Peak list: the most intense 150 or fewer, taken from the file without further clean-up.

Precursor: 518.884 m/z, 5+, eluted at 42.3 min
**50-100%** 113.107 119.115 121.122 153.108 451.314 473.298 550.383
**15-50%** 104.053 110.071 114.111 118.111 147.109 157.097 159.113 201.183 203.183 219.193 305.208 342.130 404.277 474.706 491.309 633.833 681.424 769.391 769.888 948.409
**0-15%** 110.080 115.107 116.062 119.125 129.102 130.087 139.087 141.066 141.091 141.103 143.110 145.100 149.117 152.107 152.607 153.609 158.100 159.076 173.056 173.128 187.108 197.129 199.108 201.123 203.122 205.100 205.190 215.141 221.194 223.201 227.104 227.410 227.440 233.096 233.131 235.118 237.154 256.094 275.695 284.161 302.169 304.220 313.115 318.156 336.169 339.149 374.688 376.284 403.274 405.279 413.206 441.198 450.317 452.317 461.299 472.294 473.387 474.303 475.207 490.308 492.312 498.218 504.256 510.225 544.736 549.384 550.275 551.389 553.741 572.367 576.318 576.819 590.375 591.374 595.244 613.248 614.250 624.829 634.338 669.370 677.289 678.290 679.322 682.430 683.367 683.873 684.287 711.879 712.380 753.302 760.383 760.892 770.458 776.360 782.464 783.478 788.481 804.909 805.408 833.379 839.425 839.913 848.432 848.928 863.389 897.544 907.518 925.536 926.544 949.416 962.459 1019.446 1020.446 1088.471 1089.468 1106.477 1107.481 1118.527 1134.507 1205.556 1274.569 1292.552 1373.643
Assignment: [iTRAQ8plex]-VSVPTHPEDVGDASLTMVK[iTRAQ8plex] - firm
Modified residues: an iTRAQ 8-plex tag on the N-terminus and an iTRAQ 8-plex tag on K19; Molecular formula: C99[13C]14H188N28[15N]2O36S; Explained intensity: 64%; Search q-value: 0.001; Order not fixed by the main ion series: P4-T5, P7-E8
Peak identities: 451.314 is y1 | 550.383 is y2 | 275.695 is y2++ | 681.424 is y3 | 782.464 is y4 | 404.277 is b1 | 491.309 is b2 | 590.375 is b3 | 788.481 is b5 | 925.536 is b6 | 576.318 is b8++ | 633.833 is b9++ | 683.367 is b10++ | 711.879 is b11++ | 769.391 is b12++ | 804.909 is b13++ | 848.432 is b14++ | 473.298 is b2-H2O | 572.367 is b3-H2O | 770.458 is b5-H2O | 907.518 is b6-H2O | 624.829 is b9-H2O++ | 760.383 is b12-H2O++ | 839.425 is b14-H2O++ | 376.284 is a1 | 897.544 is a6 | 129.102 is int. VG-CO | 141.066 is int. AS-H2O | 157.097 is int. VG | 159.076 is int. AS | 159.113 is int. SV-CO | 173.056 is int. GD | 173.128 is int. SL-CO | 187.108 is int. SV | 197.129 is int. VP | 199.108 is int. PT | 201.123 is int. SL | 205.100 is int. TM-CO | 227.104 is int. PE | 233.096 is int. TM | 235.118 is int. HP | 284.161 is int. SVP | 302.169 is int. SLT | 342.130 is int. PED | 441.198 is int. PEDV | 498.218 is int. PEDVG | 677.289 is int. PTHPED | 104.053 is imm M | 110.071 is imm H | 113.107 is reporter ion | 114.111 is reporter ion | 115.107 is reporter ion | 118.111 is reporter ion | 119.115 is reporter ion | 121.122 is reporter ion | 158.100 is int. VG isotope | 405.279 is b1 isotope | 452.317 is y1 isotope | 474.303 is b2-H2O isotope | 492.312 is b2 isotope | 551.389 is y2 isotope | 576.819 is b8++ isotope | 591.374 is b3 isotope | 634.338 is b9++ isotope | 678.290 is int. PTHPED isotope | 682.430 is y3 isotope | 683.873 is b10++ isotope | 712.380 is b11++ isotope | 760.892 is b12-H2O++ isotope | 769.888 is b12++ isotope | 805.408 is b13++ isotope | 848.928 is b14++ isotope | 926.544 is b6 isotope

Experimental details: Taxonomy: Capra hircus. Digested with trypsin. Which instrument? Q Exactive HF.